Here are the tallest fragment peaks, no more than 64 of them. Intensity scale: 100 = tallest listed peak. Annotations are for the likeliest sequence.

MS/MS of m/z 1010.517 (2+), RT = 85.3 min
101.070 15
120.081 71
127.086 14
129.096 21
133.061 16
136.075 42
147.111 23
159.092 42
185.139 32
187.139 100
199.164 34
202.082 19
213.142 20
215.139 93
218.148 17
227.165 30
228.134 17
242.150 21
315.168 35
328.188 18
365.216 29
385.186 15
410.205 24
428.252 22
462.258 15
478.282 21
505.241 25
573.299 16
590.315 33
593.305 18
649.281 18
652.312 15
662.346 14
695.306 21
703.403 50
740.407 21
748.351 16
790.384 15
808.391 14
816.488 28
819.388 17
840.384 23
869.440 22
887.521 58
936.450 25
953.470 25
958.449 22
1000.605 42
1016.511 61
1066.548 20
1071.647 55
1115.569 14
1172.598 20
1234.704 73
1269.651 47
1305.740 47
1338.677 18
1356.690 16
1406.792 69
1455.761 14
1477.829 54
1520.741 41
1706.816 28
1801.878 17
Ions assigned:
mz,ion
147.111,y1+ +K
218.148,y2+ +A
365.216,y3+ +F
740.407,y6+ +FDI
869.440,y7+ +E
1016.511,y8+ +F
1115.569,y9+ +V
1172.598,y10+ +G
1269.651,y11+ +P
1520.741,y14+ +N[Ammonia-loss]GP
1706.816,y15+ +W
215.139,b2+ +TI
120.081,immonium F
159.092,immonium W
Peptide call: TIVWN[Ammonia-loss]GPPGVFEFDIFAK 0.70

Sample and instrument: The protease here was trypsin.